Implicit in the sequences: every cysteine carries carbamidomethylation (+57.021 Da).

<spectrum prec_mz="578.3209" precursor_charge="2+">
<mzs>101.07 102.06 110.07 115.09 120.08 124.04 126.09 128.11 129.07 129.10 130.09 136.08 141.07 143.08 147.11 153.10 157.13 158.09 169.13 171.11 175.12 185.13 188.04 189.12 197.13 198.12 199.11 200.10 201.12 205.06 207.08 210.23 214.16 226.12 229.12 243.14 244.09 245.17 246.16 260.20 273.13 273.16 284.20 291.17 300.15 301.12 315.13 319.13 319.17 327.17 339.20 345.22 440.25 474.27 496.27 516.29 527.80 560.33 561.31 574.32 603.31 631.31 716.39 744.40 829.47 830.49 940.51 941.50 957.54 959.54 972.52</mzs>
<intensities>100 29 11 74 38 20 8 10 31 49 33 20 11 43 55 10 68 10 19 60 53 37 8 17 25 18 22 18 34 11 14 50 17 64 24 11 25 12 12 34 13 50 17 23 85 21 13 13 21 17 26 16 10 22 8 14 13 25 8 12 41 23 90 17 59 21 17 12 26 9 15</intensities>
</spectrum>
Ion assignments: 175.12 -> y1 +R, 246.16 -> y2 +A, 345.22 -> y3 +V, 474.27 -> y4 +E, 603.31 -> y5 +E, 716.39 -> y6 +L, 829.47 -> y7 +L, 957.54 -> y8 +Q, 527.80 -> y9 2+ +P, 199.11 -> b2 +TP, 327.17 -> b3 +Q, 440.25 -> b4 +L, 158.09 -> y1-NH3, 940.51 -> y8-NH3, 171.11 -> a2, 300.15 -> int EVA, 339.20 -> int PQL, 101.07 -> Imm-Q, 102.06 -> Imm-E
Candidate: TPQLLEEVAR, 99%
Formula: C50H86N14O17 | Explained intensity: 36% | Bond coverage: 9 of 9 | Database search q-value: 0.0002 | Protein: Isoleucine--tRNA ligase (ileS, Q0K7A0) | Precursor neutral mass: 1154.627 Da | Order not fixed by the main ion series: none

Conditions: Organism(s): Cupriavidus necator H16. Protease: trypsin. Spectrometer: Q Exactive HF. Multiply charged fragments may be listed at their singly charged m/z, since the data were charge-deconvoluted.